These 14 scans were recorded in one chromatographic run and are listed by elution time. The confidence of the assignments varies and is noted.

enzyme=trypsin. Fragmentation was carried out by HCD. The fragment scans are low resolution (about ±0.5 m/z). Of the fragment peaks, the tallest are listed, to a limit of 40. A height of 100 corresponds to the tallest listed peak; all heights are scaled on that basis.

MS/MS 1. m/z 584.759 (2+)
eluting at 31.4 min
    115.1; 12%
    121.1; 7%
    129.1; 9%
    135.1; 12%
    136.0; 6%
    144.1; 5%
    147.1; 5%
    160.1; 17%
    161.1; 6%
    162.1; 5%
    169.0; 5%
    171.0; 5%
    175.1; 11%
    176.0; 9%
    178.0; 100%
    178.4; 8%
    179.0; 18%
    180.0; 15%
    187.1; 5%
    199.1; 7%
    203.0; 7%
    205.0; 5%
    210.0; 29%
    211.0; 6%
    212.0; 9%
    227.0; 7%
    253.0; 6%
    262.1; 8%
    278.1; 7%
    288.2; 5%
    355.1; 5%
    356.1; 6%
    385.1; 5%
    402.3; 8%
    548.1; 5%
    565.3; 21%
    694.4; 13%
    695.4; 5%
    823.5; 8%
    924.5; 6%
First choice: EDTEEYNLR
Estimated probability: 99%
Peak identities: [(175.1, "y1"), (288.2, "y2"), (402.3, "y3"), (565.3, "y4"), (694.4, "y5"), (823.5, "y6"), (924.5, "y7"), (227.0, "b2-H2O"), (695.4, "y5 iso1")]

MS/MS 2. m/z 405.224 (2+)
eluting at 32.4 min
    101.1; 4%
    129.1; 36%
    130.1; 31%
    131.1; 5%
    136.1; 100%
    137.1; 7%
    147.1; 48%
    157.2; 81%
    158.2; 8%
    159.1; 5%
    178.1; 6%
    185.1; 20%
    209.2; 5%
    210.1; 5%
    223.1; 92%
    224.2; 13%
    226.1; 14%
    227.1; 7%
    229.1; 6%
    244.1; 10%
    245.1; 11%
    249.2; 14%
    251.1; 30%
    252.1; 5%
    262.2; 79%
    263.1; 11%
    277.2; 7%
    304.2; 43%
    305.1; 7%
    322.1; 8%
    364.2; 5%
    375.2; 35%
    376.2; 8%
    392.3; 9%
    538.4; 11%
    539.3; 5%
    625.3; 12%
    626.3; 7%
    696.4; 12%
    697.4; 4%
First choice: LASYLDK
Estimated probability: 98%
Peak identities: [(147.1, "y1"), (262.2, "y2"), (375.2, "y3"), (538.4, "y4"), (625.3, "y5"), (696.4, "y6"), (185.1, "b2"), (129.1, "y1-H2O"), (245.1, "y2-NH3"), (157.2, "a2"), (244.1, "a3 or y2-H2O"), (136.1, "imm Y"), (376.2, "y3 iso1"), (539.3, "y4 iso1"), (697.4, "y6 iso1")]

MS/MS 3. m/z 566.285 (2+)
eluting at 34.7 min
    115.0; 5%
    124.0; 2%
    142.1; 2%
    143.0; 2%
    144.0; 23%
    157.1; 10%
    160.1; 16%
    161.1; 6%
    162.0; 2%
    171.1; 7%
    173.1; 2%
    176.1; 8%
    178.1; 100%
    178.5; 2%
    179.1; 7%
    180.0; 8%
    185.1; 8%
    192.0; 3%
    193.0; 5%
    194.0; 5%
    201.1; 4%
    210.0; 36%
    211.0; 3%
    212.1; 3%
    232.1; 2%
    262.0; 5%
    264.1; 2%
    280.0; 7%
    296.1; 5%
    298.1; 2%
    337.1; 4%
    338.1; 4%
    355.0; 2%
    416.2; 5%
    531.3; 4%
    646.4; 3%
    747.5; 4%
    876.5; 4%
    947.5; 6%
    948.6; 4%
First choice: ALAETDDALGR
Estimated probability: 90%
Peak identities: [(232.1, "y2"), (416.2, "y4"), (531.3, "y5"), (646.4, "y6"), (747.5, "y7"), (876.5, "y8"), (947.5, "y9"), (185.1, "b2"), (157.1, "a2 or y1-H2O"), (948.6, "y9 iso1")]

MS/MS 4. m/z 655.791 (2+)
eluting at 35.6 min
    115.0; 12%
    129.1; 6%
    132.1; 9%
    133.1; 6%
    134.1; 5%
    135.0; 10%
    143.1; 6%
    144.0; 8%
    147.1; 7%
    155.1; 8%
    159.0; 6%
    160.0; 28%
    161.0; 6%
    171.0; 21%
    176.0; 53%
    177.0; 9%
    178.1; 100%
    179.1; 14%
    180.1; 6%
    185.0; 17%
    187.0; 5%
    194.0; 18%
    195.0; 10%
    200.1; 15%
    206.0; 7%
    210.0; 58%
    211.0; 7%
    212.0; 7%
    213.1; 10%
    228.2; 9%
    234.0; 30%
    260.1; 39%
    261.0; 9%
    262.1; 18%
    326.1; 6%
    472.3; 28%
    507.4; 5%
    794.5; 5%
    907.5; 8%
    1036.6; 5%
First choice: NC(+57.02)ELDATC(+57.02)SIK
Estimated probability: 90%
Peak identities: [(147.1, "y1"), (260.1, "y2"), (507.4, "y4"), (794.5, "y7"), (907.5, "y8"), (1036.6, "y9"), (129.1, "y1-H2O")]

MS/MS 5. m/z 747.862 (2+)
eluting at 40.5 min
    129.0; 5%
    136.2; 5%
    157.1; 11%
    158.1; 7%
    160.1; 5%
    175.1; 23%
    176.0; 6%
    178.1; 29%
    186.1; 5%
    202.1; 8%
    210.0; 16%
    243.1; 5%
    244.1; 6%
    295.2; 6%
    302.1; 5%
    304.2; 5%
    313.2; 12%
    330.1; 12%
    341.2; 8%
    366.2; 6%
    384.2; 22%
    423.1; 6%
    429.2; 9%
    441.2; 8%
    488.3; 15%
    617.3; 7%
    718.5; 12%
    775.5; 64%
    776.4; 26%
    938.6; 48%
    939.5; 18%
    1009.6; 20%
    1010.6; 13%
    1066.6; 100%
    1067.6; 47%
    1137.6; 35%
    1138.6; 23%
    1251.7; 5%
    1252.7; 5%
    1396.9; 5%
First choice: VGSNAGAYGTEALER
Estimated probability: 99%
Peak identities: [(175.1, "y1"), (304.2, "y2"), (488.3, "y4"), (617.3, "y5"), (718.5, "y6"), (775.5, "y7"), (938.6, "y8"), (1009.6, "y9"), (1066.6, "y10"), (1137.6, "y11"), (1251.7, "y12"), (157.1, "b2"), (244.1, "b3"), (429.2, "b5"), (341.2, "b4-NH3"), (330.1, "a4"), (136.2, "imm Y"), (776.4, "y7 iso1"), (939.5, "y8 iso1"), (1010.6, "y9 iso1"), (1067.6, "y10 iso1"), (1138.6, "y11 iso1"), (1252.7, "y12 iso1")]

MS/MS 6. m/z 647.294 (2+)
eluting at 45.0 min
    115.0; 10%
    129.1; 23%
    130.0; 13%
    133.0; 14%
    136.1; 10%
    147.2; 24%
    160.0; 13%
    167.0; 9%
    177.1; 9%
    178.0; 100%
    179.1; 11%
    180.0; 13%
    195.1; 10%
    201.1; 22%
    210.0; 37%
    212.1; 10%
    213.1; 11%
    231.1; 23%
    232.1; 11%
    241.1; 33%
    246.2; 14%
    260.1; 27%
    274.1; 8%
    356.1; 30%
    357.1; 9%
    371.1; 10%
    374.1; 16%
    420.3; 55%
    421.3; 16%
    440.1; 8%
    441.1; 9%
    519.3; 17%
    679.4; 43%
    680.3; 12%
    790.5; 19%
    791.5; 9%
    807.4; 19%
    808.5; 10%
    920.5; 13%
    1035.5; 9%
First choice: EEDLQC(+57.02)VC(+57.02)LK
Estimated probability: 99%
Peak identities: [(147.2, "y1"), (260.1, "y2"), (420.3, "y3"), (519.3, "y4"), (679.4, "y5"), (807.4, "y6"), (920.5, "y7"), (1035.5, "y8"), (374.1, "b3"), (129.1, "y1-H2O"), (241.1, "b2-H2O"), (356.1, "b3-H2O"), (231.1, "a2"), (357.1, "b3-H2O iso1"), (421.3, "y3 iso1"), (680.3, "y5 iso1"), (808.5, "y6 iso1")]

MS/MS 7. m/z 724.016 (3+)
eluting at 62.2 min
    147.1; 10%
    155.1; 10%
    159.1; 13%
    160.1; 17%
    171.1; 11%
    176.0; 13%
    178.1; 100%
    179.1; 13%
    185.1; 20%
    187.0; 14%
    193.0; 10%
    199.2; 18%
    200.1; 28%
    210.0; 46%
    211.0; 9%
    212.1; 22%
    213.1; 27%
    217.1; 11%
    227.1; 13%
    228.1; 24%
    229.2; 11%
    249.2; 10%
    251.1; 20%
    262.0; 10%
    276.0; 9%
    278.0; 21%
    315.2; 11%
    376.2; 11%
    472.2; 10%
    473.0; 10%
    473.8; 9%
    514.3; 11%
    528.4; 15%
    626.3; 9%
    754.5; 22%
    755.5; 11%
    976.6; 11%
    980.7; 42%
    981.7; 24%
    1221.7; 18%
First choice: (+42.01)-AEPDYIDDDNPELIRPQK
Estimated probability: 90%
Peak identities: [(147.1, "y1"), (528.4, "y4"), (754.5, "y6"), (980.7, "y8"), (755.5, "y6 iso1"), (981.7, "y8 iso1")]

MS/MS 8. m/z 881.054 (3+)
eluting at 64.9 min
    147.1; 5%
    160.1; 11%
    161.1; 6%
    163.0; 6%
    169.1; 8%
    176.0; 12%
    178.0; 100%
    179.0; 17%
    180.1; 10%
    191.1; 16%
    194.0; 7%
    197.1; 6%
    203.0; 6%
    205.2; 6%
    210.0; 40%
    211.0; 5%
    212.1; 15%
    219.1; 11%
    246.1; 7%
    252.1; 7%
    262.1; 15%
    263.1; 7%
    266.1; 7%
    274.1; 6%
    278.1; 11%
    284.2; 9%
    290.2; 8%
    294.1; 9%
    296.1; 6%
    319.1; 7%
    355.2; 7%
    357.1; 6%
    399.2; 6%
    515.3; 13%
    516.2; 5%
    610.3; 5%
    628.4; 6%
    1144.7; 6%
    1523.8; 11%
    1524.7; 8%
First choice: AFNPVC(+57.02)GTDGVTYDNEC(+57.02)LLC(+57.02)AHK
Estimated probability: 90%
Peak identities: [(147.1, "y1"), (284.2, "y2"), (355.2, "y3"), (178.0, "y3²⁺"), (515.3, "y4"), (628.4, "y5"), (1144.7, "y9"), (1523.8, "y12"), (219.1, "b2"), (191.1, "a2"), (516.2, "y4 iso1"), (1524.7, "y12 iso1")]

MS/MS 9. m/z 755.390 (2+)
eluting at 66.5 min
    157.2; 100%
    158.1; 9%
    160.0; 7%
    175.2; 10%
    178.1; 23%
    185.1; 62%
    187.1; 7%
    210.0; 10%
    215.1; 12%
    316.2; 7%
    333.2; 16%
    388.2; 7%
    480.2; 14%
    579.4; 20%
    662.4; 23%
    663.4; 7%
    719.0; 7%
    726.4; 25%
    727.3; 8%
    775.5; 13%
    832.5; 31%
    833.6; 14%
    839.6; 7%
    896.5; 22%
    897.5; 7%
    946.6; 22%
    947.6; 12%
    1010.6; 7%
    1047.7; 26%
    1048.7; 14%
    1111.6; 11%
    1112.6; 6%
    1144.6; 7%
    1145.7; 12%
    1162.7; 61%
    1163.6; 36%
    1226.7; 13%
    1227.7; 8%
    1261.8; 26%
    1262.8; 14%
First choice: AIVDTNGIM(+15.99)VFGTR
Estimated probability: 99%
Peak identities: [(175.2, "y1"), (333.2, "y3"), (480.2, "y4"), (579.4, "y5"), (726.4, "y6"), (839.6, "y7"), (896.5, "y8"), (1010.6, "y9"), (1111.6, "y10"), (1226.7, "y11"), (185.1, "b2"), (316.2, "y3-NH3"), (157.2, "a2"), (727.3, "y6 iso1"), (897.5, "y8 iso1"), (1112.6, "y10 iso1"), (1227.7, "y11 iso1")]

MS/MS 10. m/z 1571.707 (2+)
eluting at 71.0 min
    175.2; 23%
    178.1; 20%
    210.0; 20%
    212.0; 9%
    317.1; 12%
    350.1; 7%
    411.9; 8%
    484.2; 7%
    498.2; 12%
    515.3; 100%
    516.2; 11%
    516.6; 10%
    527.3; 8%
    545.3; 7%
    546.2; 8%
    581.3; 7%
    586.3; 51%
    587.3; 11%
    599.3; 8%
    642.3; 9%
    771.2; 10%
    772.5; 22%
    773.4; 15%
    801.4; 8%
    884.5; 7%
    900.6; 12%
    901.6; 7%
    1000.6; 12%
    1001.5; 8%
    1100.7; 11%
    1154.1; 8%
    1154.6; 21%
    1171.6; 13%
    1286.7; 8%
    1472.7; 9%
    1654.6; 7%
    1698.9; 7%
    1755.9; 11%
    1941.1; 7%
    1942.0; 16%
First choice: C(+57.02)GVLDDETQLAGGAGPEGEDATVQWAPQDR
Estimated probability: 90%
Peak identities: [(175.2, "y1"), (515.3, "y4"), (586.3, "y5"), (772.5, "y6"), (900.6, "y7"), (1100.7, "y9"), (1171.6, "y10"), (1286.7, "y11"), (1472.7, "y13"), (1698.9, "y15"), (1755.9, "y16"), (1941.1, "y19"), (317.1, "b3"), (545.3, "b5"), (498.2, "y4-NH3"), (1154.6, "y10-NH3"), (527.3, "b5-H2O"), (642.3, "b6-H2O"), (771.2, "b7-H2O"), (1000.6, "b9-H2O"), (516.2, "y4 iso1"), (587.3, "y5 iso1"), (901.6, "y7 iso1")]

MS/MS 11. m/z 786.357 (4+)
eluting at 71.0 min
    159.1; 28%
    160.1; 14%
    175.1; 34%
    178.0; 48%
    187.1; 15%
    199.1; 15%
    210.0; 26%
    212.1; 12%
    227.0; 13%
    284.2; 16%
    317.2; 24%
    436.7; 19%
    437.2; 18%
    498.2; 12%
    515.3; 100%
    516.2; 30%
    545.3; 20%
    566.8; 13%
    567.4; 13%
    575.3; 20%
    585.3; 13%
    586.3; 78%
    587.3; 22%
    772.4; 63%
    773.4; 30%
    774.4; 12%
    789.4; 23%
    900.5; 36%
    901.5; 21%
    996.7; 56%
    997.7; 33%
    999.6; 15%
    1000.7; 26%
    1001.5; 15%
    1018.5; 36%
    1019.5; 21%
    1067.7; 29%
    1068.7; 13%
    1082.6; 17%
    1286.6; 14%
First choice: C(+57.02)GVLDDETQLAGGAGPEGEDATVQWAPQDR
Estimated probability: 90%
Peak identities: [(175.1, "y1"), (515.3, "y4"), (586.3, "y5"), (772.4, "y6"), (900.5, "y7"), (999.6, "y8"), (1286.6, "y11"), (317.2, "b3"), (545.3, "b5"), (789.4, "b7"), (1018.5, "b9"), (498.2, "y4-NH3"), (1082.6, "y9-H2O"), (159.1, "imm W"), (516.2, "y4 iso1"), (587.3, "y5 iso1"), (773.4, "y6 iso1"), (901.5, "y7 iso1"), (1019.5, "b9 iso1")]

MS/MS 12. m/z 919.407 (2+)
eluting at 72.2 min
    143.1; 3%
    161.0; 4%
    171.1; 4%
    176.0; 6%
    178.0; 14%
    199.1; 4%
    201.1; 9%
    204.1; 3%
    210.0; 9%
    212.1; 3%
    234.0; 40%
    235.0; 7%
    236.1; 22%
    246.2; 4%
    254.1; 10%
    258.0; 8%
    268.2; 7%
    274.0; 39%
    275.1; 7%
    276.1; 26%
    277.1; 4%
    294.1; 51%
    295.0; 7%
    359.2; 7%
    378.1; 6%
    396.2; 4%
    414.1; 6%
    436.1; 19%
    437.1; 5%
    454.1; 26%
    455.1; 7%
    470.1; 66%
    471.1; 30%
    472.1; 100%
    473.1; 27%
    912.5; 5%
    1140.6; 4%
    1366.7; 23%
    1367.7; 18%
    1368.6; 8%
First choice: TPC(+57.02)IPEIDDSEFC(+57.02)VR
Estimated probability: 90%
Peak identities: [(274.0, "y2"), (912.5, "y7"), (1140.6, "y9"), (1366.7, "y11"), (199.1, "b2"), (359.2, "b3"), (472.1, "b4"), (454.1, "b4-H2O"), (171.1, "a2"), (455.1, "b4-H2O iso1"), (473.1, "b4 iso1"), (1367.7, "y11 iso1")]

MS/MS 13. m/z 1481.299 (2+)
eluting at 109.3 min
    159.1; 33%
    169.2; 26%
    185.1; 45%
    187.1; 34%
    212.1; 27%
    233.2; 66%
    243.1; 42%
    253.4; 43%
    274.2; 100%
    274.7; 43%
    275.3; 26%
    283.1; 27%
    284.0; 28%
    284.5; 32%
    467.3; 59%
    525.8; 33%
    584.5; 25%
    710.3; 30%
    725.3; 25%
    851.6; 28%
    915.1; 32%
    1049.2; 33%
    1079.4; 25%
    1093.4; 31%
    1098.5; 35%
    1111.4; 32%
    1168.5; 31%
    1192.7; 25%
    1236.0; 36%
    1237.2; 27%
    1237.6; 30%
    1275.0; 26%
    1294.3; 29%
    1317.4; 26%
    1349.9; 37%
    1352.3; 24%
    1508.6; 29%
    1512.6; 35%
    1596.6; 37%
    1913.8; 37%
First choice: unidentified

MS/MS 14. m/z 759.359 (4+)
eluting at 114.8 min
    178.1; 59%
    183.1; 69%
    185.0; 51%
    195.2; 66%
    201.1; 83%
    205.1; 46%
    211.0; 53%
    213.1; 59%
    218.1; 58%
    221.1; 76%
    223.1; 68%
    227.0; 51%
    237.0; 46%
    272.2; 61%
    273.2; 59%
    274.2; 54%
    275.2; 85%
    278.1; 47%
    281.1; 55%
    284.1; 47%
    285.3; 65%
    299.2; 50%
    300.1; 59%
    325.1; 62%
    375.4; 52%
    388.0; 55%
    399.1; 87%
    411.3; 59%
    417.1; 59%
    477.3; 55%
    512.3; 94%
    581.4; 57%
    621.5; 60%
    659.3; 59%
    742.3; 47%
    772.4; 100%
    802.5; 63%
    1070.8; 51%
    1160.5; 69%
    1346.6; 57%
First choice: DPEGLFLQDNIVAEFSVDENGHMSATAK
Estimated probability: 90%
Peak identities: [(218.1, "y2"), (477.3, "y5"), (802.5, "y8"), (1160.5, "y11"), (1346.6, "y13"), (213.1, "b2"), (399.1, "b4"), (512.3, "b5"), (659.3, "b6"), (772.4, "b7"), (185.0, "a2")]